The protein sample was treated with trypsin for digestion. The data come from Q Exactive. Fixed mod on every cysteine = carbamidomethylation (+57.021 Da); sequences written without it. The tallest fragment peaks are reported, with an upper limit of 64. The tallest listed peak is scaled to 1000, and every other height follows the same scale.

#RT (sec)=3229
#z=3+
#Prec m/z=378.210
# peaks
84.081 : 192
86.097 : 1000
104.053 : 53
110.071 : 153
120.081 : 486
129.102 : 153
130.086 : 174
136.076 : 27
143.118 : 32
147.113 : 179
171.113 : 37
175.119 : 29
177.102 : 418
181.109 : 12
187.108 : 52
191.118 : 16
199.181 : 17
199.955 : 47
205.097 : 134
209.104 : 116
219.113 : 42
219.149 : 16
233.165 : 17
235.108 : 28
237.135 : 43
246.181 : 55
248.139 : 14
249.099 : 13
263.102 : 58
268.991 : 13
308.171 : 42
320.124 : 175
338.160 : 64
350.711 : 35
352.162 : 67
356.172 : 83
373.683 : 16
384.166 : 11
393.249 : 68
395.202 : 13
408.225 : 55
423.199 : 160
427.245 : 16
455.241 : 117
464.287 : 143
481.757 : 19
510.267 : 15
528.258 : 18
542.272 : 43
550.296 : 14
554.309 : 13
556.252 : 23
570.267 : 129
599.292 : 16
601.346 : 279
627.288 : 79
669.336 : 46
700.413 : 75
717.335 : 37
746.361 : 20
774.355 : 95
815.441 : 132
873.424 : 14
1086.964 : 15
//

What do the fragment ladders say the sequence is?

Taking the precursor at m/z 378.210 with its charge of 3+, we get a neutral mass of 1131.608 Da.

y series, C-terminal residue first, counted from water plus a proton (19.018):
y1 147.113: +128.095 = K
y2 246.181: +99.068 = V
y3 393.249: +147.068 = F
y4 464.287: +71.038 = A
y5 601.346: +137.059 = H
y6 700.413: +99.067 = V
y7 815.441: +115.028 = D
Subtracting the last y ion from MH+: 317.17 = a gap, not read here

b ladder, starting at 1.007 for a proton, read from the N-terminus:
b2 171.113: +170.106 = a gap that may be A + V, or G + L/I (this step gives no order)
b? 669.336: +498.223 = a gap, not read here

Joining the ladders at b 171.113 and y 815.441: 147.07 = F

Reading, N- to C-terminus: [gap 170.106]FDVHAFVK (unresolved stretches are given as masses).

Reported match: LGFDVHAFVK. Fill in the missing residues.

LG accounts for the 170.106 gap (calc. 170.106).
Its calculated mass is 1131.608 Da, and the precursor gives 1131.608.

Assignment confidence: 0.99
Peak annotations: immonium K-NH3 = 84.081; immonium L/I = 86.097; immonium H = 110.071; immonium F = 120.081; y1-H2O = 129.102; y1-NH3 = 130.086; a2 = 143.118; y1 = 147.113; b2 = 171.113; GF-CO internal = 177.102; HA-CO internal = 181.109; AF-CO internal = 191.118; GF internal = 205.097; HA internal = 209.104; AF internal = 219.113; FD-CO internal = 235.108; VH internal = 237.135; y2 = 246.181; FD internal = 263.102; VHA internal = 308.171; GFD internal = 320.124; y6^2 = 350.711; DVH internal = 352.162; HAF internal = 356.172; y3 = 393.249; y7^2 = 408.225; DVHA internal = 423.199; VHAF internal = 455.241; y4 = 464.287; y8^2 = 481.757; y9^2 = 510.267; y5 = 601.346; b6 = 669.336; y6 = 700.413; y7 = 815.441